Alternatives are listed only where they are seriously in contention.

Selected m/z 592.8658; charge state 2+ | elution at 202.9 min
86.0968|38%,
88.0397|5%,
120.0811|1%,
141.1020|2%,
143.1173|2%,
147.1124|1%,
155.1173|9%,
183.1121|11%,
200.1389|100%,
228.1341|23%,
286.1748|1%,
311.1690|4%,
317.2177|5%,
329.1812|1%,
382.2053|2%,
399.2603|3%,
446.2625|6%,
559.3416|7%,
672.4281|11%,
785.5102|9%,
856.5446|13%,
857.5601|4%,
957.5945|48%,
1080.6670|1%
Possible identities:
#1 NITAILIEGLK (75%)
#2 NITAILLEGLK (25%)
The sequence fits with Ile and with Leu.
Measured neutral mass: 1183.717 Da
Assignments (best match):
86.0968	imm. L/I
147.1124	y1
200.1389	a2
228.1341	b2
286.1748	internal ITA
311.1690	b3-H2O
317.2177	y3
329.1812	b3
382.2053	b4-H2O
399.2603	internal ITAI
446.2625	y4
559.3416	y5
672.4281	y6
785.5102	y7
856.5446	y8
957.5945	y9

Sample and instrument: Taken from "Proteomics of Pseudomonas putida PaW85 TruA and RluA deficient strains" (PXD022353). The biological material was derived from Pseudomonas putida KT2440. Experimental condition: strain: PaW85 (KT2440 isogenic); material: whole cells; genotype: wild type; medium: M9 glucose + casamino acids; time: mid-log phase. Proteins were subjected to digestion with trypsin. Measured on LTQ Orbitrap XL.